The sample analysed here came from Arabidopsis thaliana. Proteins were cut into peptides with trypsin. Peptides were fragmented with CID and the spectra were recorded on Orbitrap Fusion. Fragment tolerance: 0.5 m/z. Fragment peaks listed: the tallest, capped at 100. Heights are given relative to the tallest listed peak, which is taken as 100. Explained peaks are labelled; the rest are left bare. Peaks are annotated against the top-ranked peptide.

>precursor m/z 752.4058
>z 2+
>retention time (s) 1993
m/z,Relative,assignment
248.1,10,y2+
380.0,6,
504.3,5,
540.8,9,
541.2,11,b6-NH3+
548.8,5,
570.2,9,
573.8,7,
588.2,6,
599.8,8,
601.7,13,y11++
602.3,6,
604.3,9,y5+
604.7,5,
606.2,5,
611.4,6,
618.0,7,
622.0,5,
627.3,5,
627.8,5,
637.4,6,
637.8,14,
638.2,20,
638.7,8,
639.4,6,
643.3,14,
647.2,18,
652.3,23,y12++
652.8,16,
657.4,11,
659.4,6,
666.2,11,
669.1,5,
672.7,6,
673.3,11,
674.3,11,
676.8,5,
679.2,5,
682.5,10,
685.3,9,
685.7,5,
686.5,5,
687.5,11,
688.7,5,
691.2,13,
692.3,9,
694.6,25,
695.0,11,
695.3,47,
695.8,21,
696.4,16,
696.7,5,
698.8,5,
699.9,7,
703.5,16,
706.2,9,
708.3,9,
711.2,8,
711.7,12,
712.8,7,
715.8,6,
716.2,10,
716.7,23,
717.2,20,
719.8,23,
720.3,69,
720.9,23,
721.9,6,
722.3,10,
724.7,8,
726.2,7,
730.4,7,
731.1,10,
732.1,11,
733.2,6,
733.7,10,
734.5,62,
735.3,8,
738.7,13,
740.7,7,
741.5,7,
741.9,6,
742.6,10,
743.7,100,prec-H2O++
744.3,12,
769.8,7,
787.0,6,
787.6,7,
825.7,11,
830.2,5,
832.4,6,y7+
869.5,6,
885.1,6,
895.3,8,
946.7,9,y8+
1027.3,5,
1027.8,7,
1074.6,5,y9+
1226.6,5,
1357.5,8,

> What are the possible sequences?
ISTGAQNDLEKVTK 0.99

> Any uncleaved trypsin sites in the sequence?
Missed cleavages: 1; C-terminal to K11.

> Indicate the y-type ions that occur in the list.
y2, y5, y7, y8, y9, y11 and y12.

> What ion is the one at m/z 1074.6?
m/z 1074.6 = y9+; the last 9 residues (QNDLEKVTK), charge 1+.